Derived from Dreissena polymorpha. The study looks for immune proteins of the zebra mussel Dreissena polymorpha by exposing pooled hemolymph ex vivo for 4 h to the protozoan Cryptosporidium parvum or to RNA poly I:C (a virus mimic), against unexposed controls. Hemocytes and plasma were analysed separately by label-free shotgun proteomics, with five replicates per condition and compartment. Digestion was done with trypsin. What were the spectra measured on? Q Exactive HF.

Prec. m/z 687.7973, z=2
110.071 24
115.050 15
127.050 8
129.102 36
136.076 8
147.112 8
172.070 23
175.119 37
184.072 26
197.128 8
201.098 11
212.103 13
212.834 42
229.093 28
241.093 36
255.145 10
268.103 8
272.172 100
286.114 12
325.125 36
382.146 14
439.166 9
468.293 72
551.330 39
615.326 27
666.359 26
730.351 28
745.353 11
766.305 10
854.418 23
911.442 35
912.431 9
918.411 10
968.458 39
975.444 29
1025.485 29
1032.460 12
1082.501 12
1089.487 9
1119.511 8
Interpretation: GGGGGGGGGMDM(ox)PVPR
Assignment confidence: 99%
Next best: n/a
Formula: C53H87N19O20S2
Theoretical neutral mass: 1373.5816 Da
Mass error: -1.1 ppm
Cleavages seen: 12 of 15
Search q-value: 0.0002
Annotated peaks:
175.119: y1 +R
272.172: y2 +P
468.293: y4 +PV
615.326: y5 +M(ox)
730.351: y6 +D
918.411: y8 +GM
975.444: y9 +G
1032.460: y10 +G
1089.487: y11 +G
115.050: b2 +GG
172.070: b3 +G
229.093: b4 +G
286.114: b5 +G
255.145: y2-NH3
551.330: y5-CH4SO
666.359: y6-CH4SO
854.418: y8-CH4SO
911.442: y9-CH4SO
968.458: y10-CH4SO
1025.485: y11-CH4SO
1082.501: y12-CH4SO
268.103: b5-H2O
325.125: b6-H2O
382.146: b7-H2O
439.166: b8-H2O
201.098: a4
197.128: int. PV